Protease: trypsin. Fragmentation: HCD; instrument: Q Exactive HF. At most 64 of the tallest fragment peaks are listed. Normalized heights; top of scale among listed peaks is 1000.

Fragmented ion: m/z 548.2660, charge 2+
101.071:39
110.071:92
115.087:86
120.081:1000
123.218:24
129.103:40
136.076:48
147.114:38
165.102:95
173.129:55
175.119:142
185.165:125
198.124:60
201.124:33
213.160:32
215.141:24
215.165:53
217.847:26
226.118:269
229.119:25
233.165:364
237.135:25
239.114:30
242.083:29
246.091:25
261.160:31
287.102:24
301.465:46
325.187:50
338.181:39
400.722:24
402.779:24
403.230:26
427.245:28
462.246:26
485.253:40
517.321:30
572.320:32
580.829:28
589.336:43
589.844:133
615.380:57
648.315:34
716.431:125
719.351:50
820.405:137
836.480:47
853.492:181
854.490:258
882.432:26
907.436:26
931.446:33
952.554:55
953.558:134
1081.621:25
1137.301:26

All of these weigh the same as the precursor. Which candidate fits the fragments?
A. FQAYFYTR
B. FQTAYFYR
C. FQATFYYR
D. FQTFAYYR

B, sequence FQTAYFYR.

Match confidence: 99%
Fragment assignments: 101.071 is imm Q | 120.081 is imm F | 136.076 is imm Y | 175.119 is y1 | 338.181 is y2 | 485.253 is y3 | 648.315 is y4 | 719.351 is y5 | 820.405 is y6 | 931.446 is y7-NH3
Further peaks fit a co-eluting peptide: FLSDPQVHTVLVER [z=3] - 261.160 is b2 | 403.230 is y3 | 615.380 is y5 | 716.431 is y6 | 853.492 is y7 | 952.554 is y8